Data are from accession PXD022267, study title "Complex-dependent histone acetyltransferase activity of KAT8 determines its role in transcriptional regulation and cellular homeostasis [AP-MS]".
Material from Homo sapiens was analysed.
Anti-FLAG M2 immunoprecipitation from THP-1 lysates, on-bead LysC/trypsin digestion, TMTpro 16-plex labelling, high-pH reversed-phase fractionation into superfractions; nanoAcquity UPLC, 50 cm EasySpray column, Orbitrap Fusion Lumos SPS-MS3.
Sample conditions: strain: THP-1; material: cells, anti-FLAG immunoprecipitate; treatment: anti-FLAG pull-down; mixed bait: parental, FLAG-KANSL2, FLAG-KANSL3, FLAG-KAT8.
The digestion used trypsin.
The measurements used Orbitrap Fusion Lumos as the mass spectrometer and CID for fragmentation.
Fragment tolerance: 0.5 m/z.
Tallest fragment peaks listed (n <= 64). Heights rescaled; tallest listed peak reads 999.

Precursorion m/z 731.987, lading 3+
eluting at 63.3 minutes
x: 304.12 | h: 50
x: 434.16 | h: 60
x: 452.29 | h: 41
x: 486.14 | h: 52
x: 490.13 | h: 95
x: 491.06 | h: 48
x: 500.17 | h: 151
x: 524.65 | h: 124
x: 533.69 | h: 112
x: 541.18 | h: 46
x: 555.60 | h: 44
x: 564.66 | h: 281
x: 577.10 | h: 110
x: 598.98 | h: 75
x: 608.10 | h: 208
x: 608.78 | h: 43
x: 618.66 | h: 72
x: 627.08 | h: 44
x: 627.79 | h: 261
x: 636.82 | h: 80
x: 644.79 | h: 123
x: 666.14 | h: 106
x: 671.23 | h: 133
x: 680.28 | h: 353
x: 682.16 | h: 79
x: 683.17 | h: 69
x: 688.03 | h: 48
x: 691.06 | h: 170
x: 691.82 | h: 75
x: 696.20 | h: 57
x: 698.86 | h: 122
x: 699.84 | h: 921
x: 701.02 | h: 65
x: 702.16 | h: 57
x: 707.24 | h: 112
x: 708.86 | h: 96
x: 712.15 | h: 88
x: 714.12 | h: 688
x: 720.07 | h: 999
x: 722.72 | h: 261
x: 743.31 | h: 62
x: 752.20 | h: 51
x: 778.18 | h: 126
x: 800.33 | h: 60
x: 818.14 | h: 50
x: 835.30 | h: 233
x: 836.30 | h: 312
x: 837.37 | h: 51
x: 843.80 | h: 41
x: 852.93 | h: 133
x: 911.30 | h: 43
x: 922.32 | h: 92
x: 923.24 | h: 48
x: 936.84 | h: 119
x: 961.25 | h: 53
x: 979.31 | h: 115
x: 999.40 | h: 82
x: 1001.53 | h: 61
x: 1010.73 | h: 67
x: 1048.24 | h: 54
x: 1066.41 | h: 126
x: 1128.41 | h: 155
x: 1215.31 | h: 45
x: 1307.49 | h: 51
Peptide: [+304.2071]-ESGEEYESGSGSNSWER
Chance of being right: 0.99
Calculated monoisotopic mass: 2192.9419 Da | Explained intensity: 54% | Bonds covered: 13 of 16 | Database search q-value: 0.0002 | Source protein: Filaggrin-2 (FLG2, Q5D862) | Protein positions: 218-234 | Organism: Homo sapiens
What each peak is: 699.84 (b_11-H2O++), 680.28 (b_10++ or y_12++), 836.30 (b_5), 564.66 (b_7++), 627.79 (b_9-H2O++), 835.30 (y_7), 608.10 (b_8++), 1128.41 (b_7), 500.17 (b_6++), 852.93 (b_14++), 778.18 (y_6), 1066.41 (y_10), 524.65 (y_10-H2O++), 936.84 (b_15-H2O++), 979.31 (y_9), 707.24 (b_4), 533.69 (y_10++), 577.10 (y_4), 708.86 (b_11++), 490.13 (y_3), 922.32 (y_8), 999.40 (b_6), 636.82 (b_9++), 743.31 (b_12-H2O++), 434.16 (b_1), 752.20 (b_12++), 304.12 (y_2), 923.24 (y_8 M+1), 1215.31 (b_8), 843.80 (b_14-H2O++)